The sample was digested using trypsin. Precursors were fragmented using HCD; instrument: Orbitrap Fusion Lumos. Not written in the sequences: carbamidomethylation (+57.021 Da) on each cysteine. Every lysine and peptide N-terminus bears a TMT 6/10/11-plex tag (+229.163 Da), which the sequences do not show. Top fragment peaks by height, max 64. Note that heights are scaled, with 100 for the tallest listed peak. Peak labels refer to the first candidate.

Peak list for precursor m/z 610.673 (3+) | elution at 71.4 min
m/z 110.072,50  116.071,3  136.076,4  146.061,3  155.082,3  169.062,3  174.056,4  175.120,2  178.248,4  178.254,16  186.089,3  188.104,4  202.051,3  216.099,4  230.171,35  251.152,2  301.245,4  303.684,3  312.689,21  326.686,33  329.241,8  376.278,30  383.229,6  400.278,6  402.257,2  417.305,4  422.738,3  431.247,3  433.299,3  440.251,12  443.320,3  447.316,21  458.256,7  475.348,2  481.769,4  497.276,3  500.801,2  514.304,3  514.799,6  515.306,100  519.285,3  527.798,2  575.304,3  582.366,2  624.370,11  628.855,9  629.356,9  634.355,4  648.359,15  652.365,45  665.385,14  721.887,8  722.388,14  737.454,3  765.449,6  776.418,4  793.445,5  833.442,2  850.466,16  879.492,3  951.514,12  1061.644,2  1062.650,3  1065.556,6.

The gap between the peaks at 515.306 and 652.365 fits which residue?
The distance between the peaks is 137.059, which fits the residue mass of histidine (H), 137.059.

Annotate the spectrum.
{"376.278": "y1 +K", "447.316": "y2 +A", "665.385": "y3 +W[Dioxidation]", "793.445": "y4 +Q", "850.466": "y5 +G", "951.514": "y6 +T", "1065.556": "y7 +N", "329.241": "b1 +V", "400.278": "b2 +A", "515.306": "b3 +D", "652.365": "b4 +H", "326.686": "b4++", "765.449": "b5 +L", "383.229": "b5++", "879.492": "b6 +N", "440.251": "b6++", "519.285": "b8++ +TG", "648.359": "y3-NH3", "776.418": "y4-NH3", "833.442": "y5-NH3", "634.355": "b4-H2O", "431.247": "b6-H2O++", "481.769": "b7-H2O++", "301.245": "a1", "624.370": "a4", "737.454": "a5", "186.089": "int. GQ", "188.104": "int. NT-CO", "216.099": "int. NT", "251.152": "int. HL", "110.072": "imm(H)", "230.171": "intact tag"}

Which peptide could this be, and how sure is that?
VADHLNTGQW[Dioxidation]AK (highly likely)